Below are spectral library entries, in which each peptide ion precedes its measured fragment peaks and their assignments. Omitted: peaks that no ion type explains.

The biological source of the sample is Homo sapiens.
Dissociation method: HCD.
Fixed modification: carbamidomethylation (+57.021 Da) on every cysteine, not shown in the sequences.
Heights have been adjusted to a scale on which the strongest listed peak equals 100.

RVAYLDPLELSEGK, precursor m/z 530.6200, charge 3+
120.081  1 <b2-NH3++>; 129.103  10 <y1-H2O>; 130.086  2 <y1-NH3>; 136.076  6 <imm(Y)>; 147.113  4 <y1>; 183.150  25 <int PL-CO>; 186.124  7 <y2-H2O>; 187.108  1 <y2-NH3>;
199.072  4 <int SE-H2O>; 204.135  26 <y2>; 211.143  11 <int PL>; 215.140  4 <int LE-CO>; 217.082  5 <int SE>; 229.119  7 <int LD>; 239.151  1 <b2-NH3>; 243.134  4 <int LE>;
274.104  3 <int SEG>; 299.220  3 <a3>; 315.166  8 <y3-H2O>; 327.214  11 <b3>; 333.179  7 <y3>; 340.187  9 <int PLE>; 392.182  1 <int YLD>; 402.199  3 <y4-H2O>;
408.225  1 <b7++>; 420.209  19 <y4>; 436.743  5 <y8++>; 453.272  3 <int PLEL>; 462.283  15 <a4>; 473.252  1 <b4-NH3>; 490.278  49 <b4>; 533.294  23 <y5>;
575.366  13 <a5>; 603.362  26 <b5>; 644.325  14 <y6-H2O>; 662.336  38 <y6>; 700.377  3 <b6-H2O>; 718.389  100 <b6>; 757.404  1 <y7-H2O>; 775.421  15 <y7>;
815.448  6 <b7>; 872.473  12 <y8>; 928.534  1 <b8>; 1057.574  3 <b9>
Est. probability: 0.90

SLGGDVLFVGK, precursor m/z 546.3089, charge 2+
143.118  2 <int LG-CO>; 147.113  4 <y1>; 171.112  3 <int LG>; 173.128  100 <a2>; 186.123  2 <y2-H2O>; 187.108  2 <y2-NH3>; 201.123  20 <b2>; 204.134  12 <y2>;
230.077  2 <int GGD>; 258.144  4 <b3>; 261.158  2 <int LF>; 303.203  9 <y3>; 329.146  5 <int GGDV>; 412.182  2 <b5-H2O>; 450.271  14 <y4>; 563.356  9 <y5>;
662.424  7 <y6>; 777.454  4 <y7>; 834.473  8 <y8>; 891.492  75 <y9>
Est. probability: 0.99